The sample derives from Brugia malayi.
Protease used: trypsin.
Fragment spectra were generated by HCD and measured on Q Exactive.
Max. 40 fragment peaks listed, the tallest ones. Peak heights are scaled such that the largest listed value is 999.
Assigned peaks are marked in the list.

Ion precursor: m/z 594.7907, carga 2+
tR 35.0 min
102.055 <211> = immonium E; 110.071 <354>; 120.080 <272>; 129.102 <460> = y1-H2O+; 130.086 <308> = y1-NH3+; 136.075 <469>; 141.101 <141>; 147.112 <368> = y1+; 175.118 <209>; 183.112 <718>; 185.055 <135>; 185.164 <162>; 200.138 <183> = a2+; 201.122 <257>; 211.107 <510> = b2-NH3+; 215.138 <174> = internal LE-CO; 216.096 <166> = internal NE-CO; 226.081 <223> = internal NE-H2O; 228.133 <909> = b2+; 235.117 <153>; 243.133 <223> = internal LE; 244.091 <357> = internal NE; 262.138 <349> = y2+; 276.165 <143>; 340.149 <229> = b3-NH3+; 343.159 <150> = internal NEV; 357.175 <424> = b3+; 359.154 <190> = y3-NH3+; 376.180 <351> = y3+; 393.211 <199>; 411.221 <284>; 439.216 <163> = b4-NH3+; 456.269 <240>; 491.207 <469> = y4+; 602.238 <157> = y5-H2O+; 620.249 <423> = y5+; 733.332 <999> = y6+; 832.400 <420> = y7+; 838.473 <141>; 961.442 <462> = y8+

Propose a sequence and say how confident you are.
LNEVLEDNDK (0.99)

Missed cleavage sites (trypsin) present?
No, none.

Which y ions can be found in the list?
y1, y2, y3, y4, y5, y6, y7 and y8.

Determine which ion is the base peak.
The ion y6+ gives the peak at m/z 733.332; it corresponds to the last 6 residues (LEDNDK), charge 1+.